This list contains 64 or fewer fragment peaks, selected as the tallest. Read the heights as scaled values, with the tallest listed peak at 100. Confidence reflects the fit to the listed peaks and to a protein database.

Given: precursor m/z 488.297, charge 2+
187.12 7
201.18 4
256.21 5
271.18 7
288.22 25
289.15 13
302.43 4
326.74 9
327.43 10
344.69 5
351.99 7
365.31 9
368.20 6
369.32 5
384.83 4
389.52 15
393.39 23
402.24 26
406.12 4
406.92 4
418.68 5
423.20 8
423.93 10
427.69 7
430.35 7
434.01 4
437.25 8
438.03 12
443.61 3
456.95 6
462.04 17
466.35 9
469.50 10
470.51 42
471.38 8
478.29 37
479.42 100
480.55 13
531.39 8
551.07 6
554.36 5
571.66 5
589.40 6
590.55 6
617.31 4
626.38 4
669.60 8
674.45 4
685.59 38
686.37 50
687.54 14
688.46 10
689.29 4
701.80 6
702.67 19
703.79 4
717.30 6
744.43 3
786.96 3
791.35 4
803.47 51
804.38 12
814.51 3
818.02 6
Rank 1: TATLSLGGKK (0.98)
Source protein: Heparinase II/III-like C-terminal domain-containing protein (M408DRAFT_210275, A0A0C2WG42)
Protein's organism: Serendipita vermifera
Observed mass: 974.579 Da
Assignments: [(256.21, "b3-18"), (389.52, "y4"), (438.03, "y9^2+"), (479.42, "prec-18^2+"), (589.40, "y6"), (685.59, "y7-17"), (702.67, "y7"), (703.79, "y7 isotope"), (803.47, "y8"), (804.38, "y8 isotope")]

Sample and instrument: Species: Serendipita vermifera MAFF 305830. Sample details: method: 2D LC-MS/MS, LTQ Orbitrap. The peptides result from digestion with trypsin. MS2 resolution: low (0.5 m/z tolerance).